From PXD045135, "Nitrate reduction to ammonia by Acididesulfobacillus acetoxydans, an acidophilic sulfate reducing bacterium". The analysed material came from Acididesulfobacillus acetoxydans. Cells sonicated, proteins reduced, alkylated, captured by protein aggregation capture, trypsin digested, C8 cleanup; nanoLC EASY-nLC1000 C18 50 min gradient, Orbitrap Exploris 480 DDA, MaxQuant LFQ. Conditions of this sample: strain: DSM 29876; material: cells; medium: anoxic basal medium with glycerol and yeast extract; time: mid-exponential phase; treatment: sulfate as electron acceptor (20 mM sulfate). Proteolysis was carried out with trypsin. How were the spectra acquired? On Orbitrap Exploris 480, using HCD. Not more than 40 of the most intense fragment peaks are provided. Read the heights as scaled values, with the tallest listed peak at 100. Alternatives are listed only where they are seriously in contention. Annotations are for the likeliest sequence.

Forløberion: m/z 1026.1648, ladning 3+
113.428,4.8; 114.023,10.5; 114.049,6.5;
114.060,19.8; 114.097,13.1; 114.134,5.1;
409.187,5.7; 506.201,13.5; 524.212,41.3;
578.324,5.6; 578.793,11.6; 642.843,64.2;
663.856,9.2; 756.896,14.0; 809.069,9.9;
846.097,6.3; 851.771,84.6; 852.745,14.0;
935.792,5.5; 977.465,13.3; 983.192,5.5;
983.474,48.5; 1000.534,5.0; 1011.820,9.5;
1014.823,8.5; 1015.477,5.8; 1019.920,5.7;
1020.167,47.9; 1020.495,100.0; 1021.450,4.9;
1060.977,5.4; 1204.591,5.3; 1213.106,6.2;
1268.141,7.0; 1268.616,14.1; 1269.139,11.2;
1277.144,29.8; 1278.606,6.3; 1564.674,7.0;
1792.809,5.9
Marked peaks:
ion	m/z
y9 2+	578.324
y10 2+	642.843
y12 2+	756.896
y21 2+	1277.144
y23 3+	935.792
b4	409.187
b5	524.212
b14	1564.674
b16	1792.809
y21-H2O 2+	1268.141
y21-NH3 2+	1268.616
b5-H2O	506.201
p-H2O 3+	1020.167
p-NH3 3+	1020.495
Candidate peptides:
#1 EAAHDPQTVENTRDIDERGYEAIYRK	uncertain
Measured neutral mass: 3075.473 Da